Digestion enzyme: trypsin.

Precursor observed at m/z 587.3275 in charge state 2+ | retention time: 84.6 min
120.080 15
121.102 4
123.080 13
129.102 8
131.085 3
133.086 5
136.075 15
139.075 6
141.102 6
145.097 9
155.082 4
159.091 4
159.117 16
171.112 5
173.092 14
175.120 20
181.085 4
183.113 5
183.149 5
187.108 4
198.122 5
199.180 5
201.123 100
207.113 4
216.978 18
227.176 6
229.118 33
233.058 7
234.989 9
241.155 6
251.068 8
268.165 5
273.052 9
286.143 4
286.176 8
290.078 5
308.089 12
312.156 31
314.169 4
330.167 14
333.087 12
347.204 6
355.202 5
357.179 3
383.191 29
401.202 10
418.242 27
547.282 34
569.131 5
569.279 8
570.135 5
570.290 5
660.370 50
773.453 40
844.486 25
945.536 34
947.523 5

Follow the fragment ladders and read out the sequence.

A neutral mass of 1172.640 Da follows from the precursor at m/z 587.3275 with charge 2+.

y ladder as read from the C-terminus, with water plus a proton (19.018) as the base:
y1 175.120: +156.102 = R
y3 347.204: +172.084 = possibly A + T
y4 418.242: +71.038 = A
y5 547.282: +129.040 = E
y6 660.370: +113.088 = L/I
y7 773.453: +113.083 = L/I
y8 844.486: +71.033 = A
y9 945.536: +101.050 = T
What is left from the last y ion to MH+: 228.11 = possibly D + L/I, or E + V, or M + P

b series read N-terminus first; origin at a proton (1.007):
b2 229.118: +228.111 = possibly D + L/I, or E + V, or M + P
b3 330.167: +101.049 = T
b4 401.202: +71.035 = A

That gives <gap 228.111>TALLEA<gap 172.084>R; these steps do not settle the rest. Mass does not tell L from I, so L stands for either.

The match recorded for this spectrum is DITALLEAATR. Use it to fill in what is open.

228.111: DI, 228.111 by calculation
172.084: AT, 172.085 by calculation
Its calculated mass is 1172.640 Da, and the precursor gives 1172.640.

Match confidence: 0.99
Explained peaks: 175.12 [y1+] | 347.20 [y3+] | 418.24 [y4+] | 547.28 [y5+] | 660.37 [y6+] | 773.45 [y7+] | 844.49 [y8+] | 945.54 [y9+] | 229.12 [b2+] | 330.17 [b3+] | 401.20 [b4+] | 312.16 [b3-H2O+] | 383.19 [b4-H2O+] | 201.12 [a2+] | 145.10 [int TA-CO] | 155.08 [int TA-H2O] | 173.09 [int TA] | 199.18 [int LL-CO] | 227.18 [int LL] | 268.17 [int ITA-H2O] | 286.18 [int ITA]